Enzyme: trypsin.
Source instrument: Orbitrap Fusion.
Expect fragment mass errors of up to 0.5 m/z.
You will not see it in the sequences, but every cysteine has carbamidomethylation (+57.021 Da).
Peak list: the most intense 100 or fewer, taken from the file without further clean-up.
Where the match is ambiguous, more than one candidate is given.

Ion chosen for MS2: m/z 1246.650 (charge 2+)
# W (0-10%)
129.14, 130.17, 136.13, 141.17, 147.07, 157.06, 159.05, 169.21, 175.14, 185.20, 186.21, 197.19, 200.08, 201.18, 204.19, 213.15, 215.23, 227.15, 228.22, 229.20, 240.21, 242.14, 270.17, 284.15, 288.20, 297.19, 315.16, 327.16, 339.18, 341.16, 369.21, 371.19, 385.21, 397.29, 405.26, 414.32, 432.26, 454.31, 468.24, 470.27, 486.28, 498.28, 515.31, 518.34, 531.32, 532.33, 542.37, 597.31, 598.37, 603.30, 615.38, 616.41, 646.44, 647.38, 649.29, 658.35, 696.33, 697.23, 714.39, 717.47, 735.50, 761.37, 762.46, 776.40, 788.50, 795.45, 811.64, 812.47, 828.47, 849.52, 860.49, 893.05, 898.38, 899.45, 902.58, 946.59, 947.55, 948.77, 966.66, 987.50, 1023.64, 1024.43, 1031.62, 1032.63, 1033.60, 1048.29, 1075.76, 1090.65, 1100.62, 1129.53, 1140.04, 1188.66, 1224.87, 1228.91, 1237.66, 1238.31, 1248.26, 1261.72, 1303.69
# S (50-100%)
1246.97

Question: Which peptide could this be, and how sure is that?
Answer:
1. ASHTAEVVLDNVRLPEDMILGGR 99%

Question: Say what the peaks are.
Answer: y1 at 175.14, y5 at 515.31, y6 at 646.44, y7 at 761.37, y9 at 987.50, y10 at 1100.62, y13^2 at 735.50, y15^2 at 849.52, y17^2 at 948.77, b2 at 159.05, b4 at 397.29, b5 at 468.24, b6 at 597.31, b7 at 696.33, b8 at 795.45, b10 at 1023.64, y4-NH3 at 385.21, b2-H2O at 141.17, a4 at 369.21, precursor-H2O^2 at 1237.66, y6+i at 647.38, b7+i at 697.23